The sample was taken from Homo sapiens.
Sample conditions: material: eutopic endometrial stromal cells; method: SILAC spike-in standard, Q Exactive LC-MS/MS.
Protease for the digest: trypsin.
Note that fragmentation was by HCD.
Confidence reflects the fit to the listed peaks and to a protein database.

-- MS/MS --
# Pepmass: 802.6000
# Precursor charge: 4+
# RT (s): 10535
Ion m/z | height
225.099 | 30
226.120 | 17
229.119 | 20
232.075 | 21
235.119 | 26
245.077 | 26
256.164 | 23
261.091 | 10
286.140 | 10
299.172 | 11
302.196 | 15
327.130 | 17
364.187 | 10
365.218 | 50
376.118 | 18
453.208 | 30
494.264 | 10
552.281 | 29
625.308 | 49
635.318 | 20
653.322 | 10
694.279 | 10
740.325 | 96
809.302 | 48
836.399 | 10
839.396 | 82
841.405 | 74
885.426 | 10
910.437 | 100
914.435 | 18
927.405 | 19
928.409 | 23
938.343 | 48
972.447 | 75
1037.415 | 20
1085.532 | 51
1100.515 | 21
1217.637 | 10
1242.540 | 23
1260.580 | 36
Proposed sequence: HSVEVTNC[Carbamidomethyl]FSVPHN[Deamidated]ESEDEVAVDMEFAK [leaning, 75%]; HSVEVTNC[Carbamidomethyl]FSVPHNESEDEVAVDMEFAK isolated at M+1 [doubtful, 15%]
From protein: Eukaryotic translation initiation factor 3 subunit F (EIF3F, O00303) | Precursor neutral mass: 3206.371 Da
Labelled peaks, assuming the first: 225.099 (b2), 229.119 (internal VE), 235.119 (internal PH), 245.077 (internal N[Deamidated]E), 261.091 (internal ME), 286.140 (internal AVD), 365.218 (y3), 376.118 (internal DME), 453.208 (b4), 494.264 (y4), 552.281 (b5), 625.308 (y5), 635.318 (b6-H2O), 653.322 (b6), 740.325 (y6), 839.396 (y7), 910.437 (y8), 927.405 (b8), 928.409 (b8 13C), 1242.540 (b11-H2O), 1260.580 (b11)